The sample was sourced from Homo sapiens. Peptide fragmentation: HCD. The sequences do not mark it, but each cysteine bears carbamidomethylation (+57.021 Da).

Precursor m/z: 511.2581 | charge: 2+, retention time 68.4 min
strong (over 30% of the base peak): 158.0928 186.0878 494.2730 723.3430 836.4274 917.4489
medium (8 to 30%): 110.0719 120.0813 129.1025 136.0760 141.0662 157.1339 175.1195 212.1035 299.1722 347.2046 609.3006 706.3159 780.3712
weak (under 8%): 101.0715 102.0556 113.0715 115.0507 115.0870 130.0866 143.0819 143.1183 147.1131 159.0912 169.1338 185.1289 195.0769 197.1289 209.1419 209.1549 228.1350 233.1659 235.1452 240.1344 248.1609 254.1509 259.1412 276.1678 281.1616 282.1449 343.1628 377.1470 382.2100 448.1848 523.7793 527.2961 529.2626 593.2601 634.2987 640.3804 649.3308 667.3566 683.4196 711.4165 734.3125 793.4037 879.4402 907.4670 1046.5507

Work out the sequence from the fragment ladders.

The precursor's neutral mass is 1020.502 Da, given m/z 511.2581 and charge 2+.

y series, read from the C-terminus, starting from water plus a proton (19.018):
y1 175.1195: +156.1017 = R
y2 276.1678: +101.0483 = T
y3 347.2046: +71.0368 = A
y4 494.2730: +147.0684 = F
y5 609.3006: +115.0276 = D
y6 723.3430: +114.0424 = N
y7 836.4274: +113.0844 = L/I
y8 907.4670: +71.0396 = A
Difference between MH+ and the last y ion: 114.04 = N

We read the b series from the N-terminus, starting from a proton (1.007):
b2 186.0878: +185.0805 = perhaps A + N, or G + Q (order unknown)
b3 299.1722: +113.0844 = L/I

The sequence assigned to this spectrum is NAINDFATR, and its computed mass is 1020.499 Da. The ladders do not distinguish L from I.

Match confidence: high, 99%
Fragment ions:
ion	m/z
immonium F	120.0813
internal AI-CO	157.1339
a_2	158.0928
y_1	175.1195
internal AI	185.1289
b_2	186.0878
internal IN	228.1350
y_2-NH3	259.1412
y_2	276.1678
b_3-H2O	281.1616
b_3-NH3	282.1449
b_3	299.1722
internal IND	343.1628
y_3	347.2046
internal NDF	377.1470
internal NDFA	448.1848
y_4	494.2730
y_5	609.3006
y_6-NH3	706.3159
y_6	723.3430
y_7	836.4274
y_8	907.4670